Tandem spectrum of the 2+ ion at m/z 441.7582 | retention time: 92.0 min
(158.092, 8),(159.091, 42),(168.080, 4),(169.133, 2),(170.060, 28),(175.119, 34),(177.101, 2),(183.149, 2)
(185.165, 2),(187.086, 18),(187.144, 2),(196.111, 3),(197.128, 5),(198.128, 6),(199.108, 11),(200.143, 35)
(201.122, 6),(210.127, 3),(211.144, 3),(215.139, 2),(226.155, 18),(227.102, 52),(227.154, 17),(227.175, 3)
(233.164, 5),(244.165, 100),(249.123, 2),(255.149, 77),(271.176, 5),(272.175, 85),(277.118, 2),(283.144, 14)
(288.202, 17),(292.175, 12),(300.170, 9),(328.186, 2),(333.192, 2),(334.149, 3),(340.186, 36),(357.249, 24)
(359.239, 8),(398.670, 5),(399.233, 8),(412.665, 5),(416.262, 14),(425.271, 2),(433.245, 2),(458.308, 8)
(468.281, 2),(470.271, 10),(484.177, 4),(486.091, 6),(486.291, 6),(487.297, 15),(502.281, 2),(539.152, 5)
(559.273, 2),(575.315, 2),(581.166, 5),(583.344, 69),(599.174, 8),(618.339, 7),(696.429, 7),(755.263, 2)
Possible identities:
1. WLPELPK, probability 0.99
PTMs: none | Error: +0.9 ppm | Share of listed intensity explained: 46% | Backbone bonds with an ion: 5 of 6 | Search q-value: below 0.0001 | From protein: AMP-binding enzyme (SPO1014, Q5LUN9) | Location: 477-483 | Taxon: Ruegeria pomeroyi
Matched peaks: 159.091 (immonium W), 226.155 (y2-H2O+), 244.165 (y2+), 272.175 (a2+), 292.175 (y5++), 300.170 (b2+), 340.186 (int LPE), 357.249 (y3+), 433.245 (precursor-NH3++), 468.281 (y4-H2O+), 486.291 (y4+), 583.344 (y5+), 696.429 (y6+)

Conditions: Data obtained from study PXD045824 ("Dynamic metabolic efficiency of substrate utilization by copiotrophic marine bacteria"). Species listed for the study: Alteromonas macleodii and Ruegeria pomeroyi DSS-3. Conditions of this sample: strain: DSS-3; material: cells; medium: acetate. Proteins were proteolysed with trypsin. Spectra were acquired on Orbitrap Fusion.